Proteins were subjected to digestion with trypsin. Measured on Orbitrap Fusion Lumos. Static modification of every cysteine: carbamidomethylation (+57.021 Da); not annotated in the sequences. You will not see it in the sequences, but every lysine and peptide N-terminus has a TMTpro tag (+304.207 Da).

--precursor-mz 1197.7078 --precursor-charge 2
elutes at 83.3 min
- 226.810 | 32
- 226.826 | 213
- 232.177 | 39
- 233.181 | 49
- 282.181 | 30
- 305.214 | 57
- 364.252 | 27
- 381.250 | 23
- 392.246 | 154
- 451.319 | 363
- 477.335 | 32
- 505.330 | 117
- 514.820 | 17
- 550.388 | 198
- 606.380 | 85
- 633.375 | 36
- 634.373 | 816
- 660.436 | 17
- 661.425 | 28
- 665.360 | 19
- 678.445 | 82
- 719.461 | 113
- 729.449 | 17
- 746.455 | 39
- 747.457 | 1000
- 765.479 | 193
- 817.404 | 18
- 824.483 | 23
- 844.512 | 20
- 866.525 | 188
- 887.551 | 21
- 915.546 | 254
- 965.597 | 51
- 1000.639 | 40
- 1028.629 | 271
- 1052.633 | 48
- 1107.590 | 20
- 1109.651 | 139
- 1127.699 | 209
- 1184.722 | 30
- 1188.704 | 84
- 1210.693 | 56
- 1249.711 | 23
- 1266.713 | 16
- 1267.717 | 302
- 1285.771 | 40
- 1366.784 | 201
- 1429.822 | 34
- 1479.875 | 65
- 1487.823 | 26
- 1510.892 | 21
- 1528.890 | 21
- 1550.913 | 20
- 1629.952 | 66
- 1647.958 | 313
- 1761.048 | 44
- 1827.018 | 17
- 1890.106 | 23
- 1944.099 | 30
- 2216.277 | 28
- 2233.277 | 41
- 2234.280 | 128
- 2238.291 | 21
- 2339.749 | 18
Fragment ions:
282.181,int(LPA)
305.214,whole tag
364.252,a1
381.250,int(PAIV)
392.246,b1
451.319,y1
477.335,a2
505.330,b2
550.388,y2
606.380,a3
634.373,b3
660.436,y3-H2O
661.425,y3-NH3
678.445,y3
719.461,a4
729.449,b4-H2O
747.457,b4
765.479,y4
824.483,y14²⁺
844.512,b5
866.525,y5
887.551,a6
915.546,b6
965.597,y6
1000.639,a7
1028.629,b7
1052.633,y7
1109.651,y8
1127.699,b8
1184.722,b9
1188.704,prec-H2O²⁺
1210.693,y9
1249.711,y10-H2O
1267.717,y10
1285.771,b10
1366.784,y11
1429.822,b12
1479.875,y12
1510.892,b13-H2O
1528.890,b13
1550.913,y13
1647.958,y14
1761.048,y15
1827.018,b16-H2O
1944.099,b17
First choice: SLELPAIVGTGSVTSQVK (confidence 99%)
PTMs: only the fixed ones; Precursor mass error: -0.7 ppm; Matched intensity: 87%; Precursor neutral mass: 2393.401 Da; Order taken from the database: none